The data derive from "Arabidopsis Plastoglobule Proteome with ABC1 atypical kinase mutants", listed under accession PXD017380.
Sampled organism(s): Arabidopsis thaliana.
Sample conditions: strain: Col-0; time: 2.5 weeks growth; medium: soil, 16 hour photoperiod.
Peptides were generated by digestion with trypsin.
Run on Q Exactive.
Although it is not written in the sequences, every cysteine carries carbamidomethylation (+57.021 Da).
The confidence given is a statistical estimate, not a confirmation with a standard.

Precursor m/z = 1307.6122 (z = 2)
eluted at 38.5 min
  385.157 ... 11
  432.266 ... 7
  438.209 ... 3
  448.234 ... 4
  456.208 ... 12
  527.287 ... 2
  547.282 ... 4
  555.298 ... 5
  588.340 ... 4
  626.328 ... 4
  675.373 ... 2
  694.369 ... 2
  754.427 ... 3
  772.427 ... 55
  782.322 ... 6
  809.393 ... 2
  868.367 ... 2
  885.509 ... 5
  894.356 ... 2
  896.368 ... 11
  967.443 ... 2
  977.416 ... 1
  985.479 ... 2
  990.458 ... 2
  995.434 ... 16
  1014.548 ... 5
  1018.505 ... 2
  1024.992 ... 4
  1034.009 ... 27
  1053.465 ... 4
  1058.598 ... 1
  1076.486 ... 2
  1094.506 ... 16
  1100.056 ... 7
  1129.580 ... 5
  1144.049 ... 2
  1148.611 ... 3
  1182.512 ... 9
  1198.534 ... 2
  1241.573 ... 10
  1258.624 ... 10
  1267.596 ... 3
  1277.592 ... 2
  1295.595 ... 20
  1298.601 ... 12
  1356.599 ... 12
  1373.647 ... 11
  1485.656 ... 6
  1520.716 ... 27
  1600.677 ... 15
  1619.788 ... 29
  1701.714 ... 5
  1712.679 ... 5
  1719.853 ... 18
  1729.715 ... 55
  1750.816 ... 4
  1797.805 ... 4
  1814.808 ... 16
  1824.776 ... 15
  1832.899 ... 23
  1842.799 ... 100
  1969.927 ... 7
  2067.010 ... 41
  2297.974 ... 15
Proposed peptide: [+27.9949]-NNAGYPHNVVFDEDEIPSGVDVAK, probability 80%
Peak assignments: y6 at 588.340 | y7 at 675.373 | y8 at 772.427 | y9 at 885.509 | y10 at 1014.548 | y11 at 1129.580 | y12 at 1258.624 | y13 at 1373.647 | y14 at 1520.716 | y15 at 1619.788 | y17 at 1832.899 | y18(2+) at 985.479 | y19 at 2067.010 | y19(2+) at 1034.009 | y21(2+) at 1144.049 | b7 at 782.322 | b8 at 896.368 | b9 at 995.434 | b10 at 1094.506 | b11 at 1241.573 | b12 at 1356.599 | b13 at 1485.656 | b14 at 1600.677 | b15 at 1729.715 | b16 at 1842.799 | y19-H2O(2+) at 1024.992 | b9-H2O at 977.416 | b10-H2O at 1076.486 | b15-NH3 at 1712.679 | b16-H2O at 1824.776 | a8 at 868.367 | a9 at 967.443 | a15 at 1701.714 | a16 at 1814.808 | p-H2O(2+) at 1298.601 | int PHNV at 448.234 | int PSGVD at 456.208 | int PHNVVF at 694.369